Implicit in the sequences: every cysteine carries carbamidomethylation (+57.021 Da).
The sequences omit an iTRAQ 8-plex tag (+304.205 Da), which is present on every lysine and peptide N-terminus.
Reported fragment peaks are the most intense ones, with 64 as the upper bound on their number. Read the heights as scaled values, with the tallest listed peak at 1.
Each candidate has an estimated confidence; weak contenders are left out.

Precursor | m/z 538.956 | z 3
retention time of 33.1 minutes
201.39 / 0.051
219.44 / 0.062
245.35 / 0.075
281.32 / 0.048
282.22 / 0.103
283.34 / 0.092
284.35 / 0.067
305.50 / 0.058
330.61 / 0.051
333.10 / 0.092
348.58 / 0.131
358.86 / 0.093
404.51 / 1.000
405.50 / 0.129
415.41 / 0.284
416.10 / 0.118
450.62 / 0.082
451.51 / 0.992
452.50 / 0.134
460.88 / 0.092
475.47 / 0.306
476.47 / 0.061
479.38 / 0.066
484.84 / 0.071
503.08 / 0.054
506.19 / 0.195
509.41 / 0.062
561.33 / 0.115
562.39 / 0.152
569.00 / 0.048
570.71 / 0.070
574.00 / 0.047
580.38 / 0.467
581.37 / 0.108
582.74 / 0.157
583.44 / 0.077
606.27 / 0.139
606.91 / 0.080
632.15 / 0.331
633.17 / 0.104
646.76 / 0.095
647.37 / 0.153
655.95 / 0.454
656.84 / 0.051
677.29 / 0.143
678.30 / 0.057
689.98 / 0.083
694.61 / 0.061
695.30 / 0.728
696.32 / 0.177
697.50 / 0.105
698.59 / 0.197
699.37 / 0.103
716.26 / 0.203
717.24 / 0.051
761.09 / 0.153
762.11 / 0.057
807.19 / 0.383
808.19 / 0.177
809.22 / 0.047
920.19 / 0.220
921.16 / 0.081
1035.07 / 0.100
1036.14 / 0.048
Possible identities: {"VAGDCLDEK": "99%"}
Modified residues: only the fixed ones
Molecular formula: C54[13C]14H115N17[15N]2O23S
Calculated mass: 1613.8544 Da
Intensity explained: 43%
Bonds covered: 7 of 8
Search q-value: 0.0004
From protein: Leucine-rich repeat-containing protein 59 (Lrrc59, Q5RJR8)
Location: 127-135
Interpreted peaks:
201.39 / 0.051 <?>
219.44 / 0.062 <?>
245.35 / 0.075 <?>
281.32 / 0.048 <?>
282.22 / 0.103 <?>
283.34 / 0.092 <?>
284.35 / 0.067 <?>
305.50 / 0.058 <?>
330.61 / 0.051 <?>
333.10 / 0.092 <?>
348.58 / 0.131 <?>
358.86 / 0.093 <?>
404.51 / 1.000 <?>
405.50 / 0.129 <?>
415.41 / 0.284 <?>
416.10 / 0.118 <?>
450.62 / 0.082 <?>
451.51 / 0.992 <y1>
452.50 / 0.134 <y1 iso1>
460.88 / 0.092 <b6++>
475.47 / 0.306 <b2>
476.47 / 0.061 <b2 iso1>
479.38 / 0.066 <?>
484.84 / 0.071 <y5++>
503.08 / 0.054 <?>
506.19 / 0.195 <?>
509.41 / 0.062 <b7-H2O++>
561.33 / 0.115 <?>
562.39 / 0.152 <?>
569.00 / 0.048 <?>
570.71 / 0.070 <y7++>
574.00 / 0.047 <b8-H2O++>
580.38 / 0.467 <y2>
581.37 / 0.108 <y2 iso1>
582.74 / 0.157 <b8++>
583.44 / 0.077 <?>
606.27 / 0.139 <y8++>
606.91 / 0.080 <?>
632.15 / 0.331 <?>
633.17 / 0.104 <?>
646.76 / 0.095 <?>
647.37 / 0.153 <b4>
655.95 / 0.454 <?>
656.84 / 0.051 <?>
677.29 / 0.143 <y3-H2O>
678.30 / 0.057 <?>
689.98 / 0.083 <?>
694.61 / 0.061 <?>
695.30 / 0.728 <y3>
696.32 / 0.177 <y3 iso1>
697.50 / 0.105 <?>
698.59 / 0.197 <?>
699.37 / 0.103 <?>
716.26 / 0.203 <?>
717.24 / 0.051 <?>
761.09 / 0.153 <?>
762.11 / 0.057 <?>
807.19 / 0.383 <b5>
808.19 / 0.177 <b5 iso1>
809.22 / 0.047 <?>
920.19 / 0.220 <?>
921.16 / 0.081 <?>
1035.07 / 0.100 <?>
1036.14 / 0.048 <?>

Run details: Organism(s): Rattus rattus. Conditions of this sample: material: INS-1E insulinoma cells; strain: INS-1E. The proteins underwent trypsin digestion. Spectra were acquired by CID fragmentation; the instrument was LTQ Orbitrap Velos. MS2 resolution: low (0.5 m/z tolerance).